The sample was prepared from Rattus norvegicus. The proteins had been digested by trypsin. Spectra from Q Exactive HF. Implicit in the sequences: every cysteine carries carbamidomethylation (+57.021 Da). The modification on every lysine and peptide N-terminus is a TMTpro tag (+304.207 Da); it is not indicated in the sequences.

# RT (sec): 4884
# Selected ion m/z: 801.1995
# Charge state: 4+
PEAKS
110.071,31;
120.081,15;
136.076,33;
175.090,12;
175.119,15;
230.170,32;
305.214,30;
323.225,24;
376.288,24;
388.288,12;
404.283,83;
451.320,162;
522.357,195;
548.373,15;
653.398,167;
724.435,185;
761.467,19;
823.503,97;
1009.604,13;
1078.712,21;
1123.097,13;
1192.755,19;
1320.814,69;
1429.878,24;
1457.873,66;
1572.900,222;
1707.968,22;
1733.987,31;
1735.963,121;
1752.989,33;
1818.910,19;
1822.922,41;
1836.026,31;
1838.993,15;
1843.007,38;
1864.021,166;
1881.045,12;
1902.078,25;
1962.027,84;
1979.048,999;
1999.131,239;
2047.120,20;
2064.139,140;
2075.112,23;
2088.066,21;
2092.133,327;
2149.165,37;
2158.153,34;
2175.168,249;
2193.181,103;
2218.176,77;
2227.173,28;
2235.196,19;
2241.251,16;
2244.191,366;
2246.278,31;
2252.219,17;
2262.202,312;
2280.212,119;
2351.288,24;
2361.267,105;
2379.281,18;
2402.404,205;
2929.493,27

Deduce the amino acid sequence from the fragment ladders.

Since the precursor at m/z 801.1995 has charge 4+, its neutral mass is 3200.769 Da.

From a start of water plus a proton (19.018), the y ions read from the C-terminal end:
y1 451.320: +432.302 = K(+304.21)
y2 522.357: +71.037 = A
y3 653.398: +131.041 = M
y4 724.435: +71.037 = A
y5 823.503: +99.068 = V
y7 1009.604: +186.101 = maybe S + V; order not shown
Last y -> MH+ (whole peptide): 2192.17 = an unassigned stretch

The b-ion series, read from the N-terminus, with a start of 1.007 (one proton):
b? 1078.712: +1077.705 = an unassigned stretch
b? 1192.755: +114.043 = N
b? 1320.814: +128.059 = Q
b? 1457.873: +137.059 = H
b? 1572.900: +115.027 = D
b? 1735.963: +163.063 = Y
b? 1864.021: +128.058 = Q
b? 1979.048: +115.027 = D
b? 2092.133: +113.085 = L/I
b? 2193.181: +101.048 = T
b? 2280.212: +87.031 = S
b? 2379.281: +99.069 = V

Result: <1077.705>NQHDYQDLTSVVAMAK, incomplete where a mass is shown. Each L may be isoleucine.

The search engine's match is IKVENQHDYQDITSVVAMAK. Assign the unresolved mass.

1077.705 Da is [TMTpro]-IK[TMTpro]VE, whose residues add up to 1077.704.
Whole peptide: calculated 3200.769 Da, measured 3200.769.

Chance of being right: 99%
Annotation: 110.071 (H immonium); 136.076 (Y immonium); 305.214 (intact tag); 451.320 (y1); 522.357 (y2); 653.398 (y3); 724.435 (y4); 823.503 (y5); 1009.604 (y7); 1078.712 (b4); 1192.755 (b5); 1320.814 (b6); 1429.878 (a7); 1457.873 (b7); 1572.900 (b8); 1707.968 (a9); 1735.963 (b9); 1836.026 (a10); 1864.021 (b10); 1962.027 (b11-NH3); 1979.048 (b11); 2064.139 (a12); 2075.112 (b12-NH3); 2092.133 (b12); 2175.168 (b13-H2O); 2193.181 (b13); 2252.219 (a14); 2262.202 (b14-H2O); 2280.212 (b14); 2351.288 (a15); 2361.267 (b15-H2O); 2379.281 (b15)